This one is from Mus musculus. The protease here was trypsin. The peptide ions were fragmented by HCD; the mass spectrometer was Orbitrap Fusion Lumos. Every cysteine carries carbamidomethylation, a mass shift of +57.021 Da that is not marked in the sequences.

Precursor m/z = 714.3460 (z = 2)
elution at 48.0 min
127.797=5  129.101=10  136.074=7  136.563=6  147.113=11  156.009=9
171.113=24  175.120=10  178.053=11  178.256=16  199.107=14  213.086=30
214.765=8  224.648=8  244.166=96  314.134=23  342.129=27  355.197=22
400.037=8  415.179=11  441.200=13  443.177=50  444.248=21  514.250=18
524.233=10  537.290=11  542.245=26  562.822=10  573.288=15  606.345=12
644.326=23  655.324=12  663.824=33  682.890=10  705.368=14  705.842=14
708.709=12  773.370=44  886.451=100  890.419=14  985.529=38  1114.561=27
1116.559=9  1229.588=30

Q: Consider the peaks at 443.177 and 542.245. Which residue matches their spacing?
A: For a gap of 99.068, the match is valine (V), with residue mass 99.068.

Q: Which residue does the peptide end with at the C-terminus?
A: Lysine (K).

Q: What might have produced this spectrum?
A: TPDEVLEAEAEPK (confident)

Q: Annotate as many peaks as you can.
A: 129.101: y1-H2O | 147.113: y1 | 171.113: a2 | 199.107: b2 | 213.086: int. PD | 244.166: y2 | 314.134: b3 | 342.129: int. PDE | 355.197: y3-H2O | 415.179: a4 | 441.200: int. PDEV | 443.177: b4 | 444.248: y4 | 514.250: a5 | 524.233: b5-H2O | 542.245: b5 | 573.288: y5 | 644.326: y6 | 655.324: b6 | 663.824: y12++ | 705.842: p-NH3++ | 773.370: y7 | 886.451: y8 | 1114.561: y10 | 1229.588: y11

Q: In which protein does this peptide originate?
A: Eukaryotic translation initiation factor 4 gamma 3 (Eif4g3, Q80XI3), residues 513 to 525.

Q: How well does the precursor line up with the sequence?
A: Calculation gives m/z 714.3487, hence an error of -3.7 ppm.

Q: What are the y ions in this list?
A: y1, y2, y4, y5, y6, y7, y8, y10, y11 and y12.

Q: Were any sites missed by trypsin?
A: Zero missed sites.